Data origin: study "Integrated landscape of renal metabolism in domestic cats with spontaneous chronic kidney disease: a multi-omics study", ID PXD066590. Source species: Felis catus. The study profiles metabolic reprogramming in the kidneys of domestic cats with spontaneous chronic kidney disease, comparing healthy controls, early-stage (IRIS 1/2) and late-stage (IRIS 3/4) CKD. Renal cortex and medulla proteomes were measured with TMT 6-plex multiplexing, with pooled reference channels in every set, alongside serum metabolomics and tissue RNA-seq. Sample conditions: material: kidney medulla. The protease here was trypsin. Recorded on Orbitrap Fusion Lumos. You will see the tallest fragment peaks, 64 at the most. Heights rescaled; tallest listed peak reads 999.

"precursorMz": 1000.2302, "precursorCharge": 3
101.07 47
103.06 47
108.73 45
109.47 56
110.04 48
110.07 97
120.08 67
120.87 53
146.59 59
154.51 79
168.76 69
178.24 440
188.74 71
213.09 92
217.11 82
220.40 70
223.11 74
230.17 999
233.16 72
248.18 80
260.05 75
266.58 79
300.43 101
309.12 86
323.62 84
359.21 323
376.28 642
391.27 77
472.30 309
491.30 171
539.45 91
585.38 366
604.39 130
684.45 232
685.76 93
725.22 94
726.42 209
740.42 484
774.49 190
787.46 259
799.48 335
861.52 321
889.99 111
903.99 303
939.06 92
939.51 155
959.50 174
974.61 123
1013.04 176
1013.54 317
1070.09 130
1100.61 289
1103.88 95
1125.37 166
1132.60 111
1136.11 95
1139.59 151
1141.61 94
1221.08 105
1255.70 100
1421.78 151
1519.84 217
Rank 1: (tmt)-ELLVDC(cam)YK(tmt)PTEAFISGLLDK(tmt)
Assignment confidence: near certain, 99%
Modified residues: a TMT 6/10/11-plex tag on the N-terminus, carbamidomethylation on C6, a TMT 6/10/11-plex tag on K8 and a TMT 6/10/11-plex tag on K20; Molecular formula: C129[13C]12H227N26[15N]3O39S; Explained intensity: 63%; Bond coverage: 17 of 19; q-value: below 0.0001; Taxon: Felis catus; Residues the ladder does not order: P9-E11
Peak assignments:
120.08 → imm(F)
230.17 → cleaved tag
359.21 → b1+
376.28 → y1+
472.30 → b2+
491.30 → y2+
585.38 → b3+
604.39 → y3+
684.45 → b4+
740.42 → b8++
774.49 → y5+
799.48 → b5+
861.52 → y6+
903.99 → b11++
939.06 → y13++
939.51 → b12++
959.50 → b6+
974.61 → y7+
1013.04 → b13++
1013.54 → b13++ iso1
1100.61 → y15++
1132.60 → b16-H2O++
1141.61 → b16++
1519.84 → y12+